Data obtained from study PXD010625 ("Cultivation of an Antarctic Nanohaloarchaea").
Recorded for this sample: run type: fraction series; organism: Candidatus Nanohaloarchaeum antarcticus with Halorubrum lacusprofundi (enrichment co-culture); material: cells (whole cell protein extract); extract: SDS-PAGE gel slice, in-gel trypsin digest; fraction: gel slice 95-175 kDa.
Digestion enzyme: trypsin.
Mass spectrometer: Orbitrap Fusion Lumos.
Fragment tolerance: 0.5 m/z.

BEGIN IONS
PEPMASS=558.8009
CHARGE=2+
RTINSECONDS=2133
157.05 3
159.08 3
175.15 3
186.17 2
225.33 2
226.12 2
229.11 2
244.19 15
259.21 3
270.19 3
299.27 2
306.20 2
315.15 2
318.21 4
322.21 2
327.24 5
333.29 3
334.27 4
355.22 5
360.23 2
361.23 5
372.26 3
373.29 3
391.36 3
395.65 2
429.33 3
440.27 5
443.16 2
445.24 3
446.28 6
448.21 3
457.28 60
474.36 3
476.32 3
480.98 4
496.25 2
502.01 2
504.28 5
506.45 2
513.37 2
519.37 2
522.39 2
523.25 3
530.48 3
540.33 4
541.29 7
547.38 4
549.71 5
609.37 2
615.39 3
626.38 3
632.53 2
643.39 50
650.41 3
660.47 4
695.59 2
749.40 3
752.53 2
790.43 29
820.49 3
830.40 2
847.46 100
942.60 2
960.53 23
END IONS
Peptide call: GVIGFWPANR, 99%
Mods: none; Formula: C53H77N15O12; Monoisotopic mass: 1115.5876 Da; Error: -0.3 ppm; Intensity explained: 67%; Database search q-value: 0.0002; Measured neutral mass: 1115.587 Da
What each peak is:
y7 847.46
y4 457.28
y5 643.39
y6 790.43
y8 960.53
a5 446.28
y4-NH3 440.27
b4 327.24
b6 660.47
W immonium 159.08
b3 270.19
y5-NH3 626.38
b5 474.36
y1 175.15
a4 299.27
y7-NH3 830.40
y5++ 322.21
y3 360.23